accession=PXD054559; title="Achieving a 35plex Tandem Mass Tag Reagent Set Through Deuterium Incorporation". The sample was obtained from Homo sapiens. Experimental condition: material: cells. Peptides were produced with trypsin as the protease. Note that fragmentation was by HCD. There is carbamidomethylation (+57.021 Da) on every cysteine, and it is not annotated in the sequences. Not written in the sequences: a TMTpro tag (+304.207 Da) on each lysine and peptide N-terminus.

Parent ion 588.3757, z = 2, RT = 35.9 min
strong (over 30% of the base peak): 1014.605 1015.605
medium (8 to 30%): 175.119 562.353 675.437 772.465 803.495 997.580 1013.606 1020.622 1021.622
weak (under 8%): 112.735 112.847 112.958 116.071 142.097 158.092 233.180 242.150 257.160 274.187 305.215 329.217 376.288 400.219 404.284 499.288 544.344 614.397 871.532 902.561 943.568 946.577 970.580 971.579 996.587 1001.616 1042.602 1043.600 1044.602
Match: VGTLQVVR - 99%
Molecular formula: C46[13C]7H95N13[15N]2O14
Precursor mass error: +0.8 ppm
Observed mass: 1174.737 Da
Interpreted peaks:
175.119	y1
274.187	y2
614.397	y5
772.465	y7
404.284	b1
562.353	b3
675.437	b4
803.495	b5
902.561	b6
158.092	y1-NH3
257.160	y2-NH3
544.344	b3-H2O
376.288	a1
400.219	internal GTLQ
305.215	cleaved tag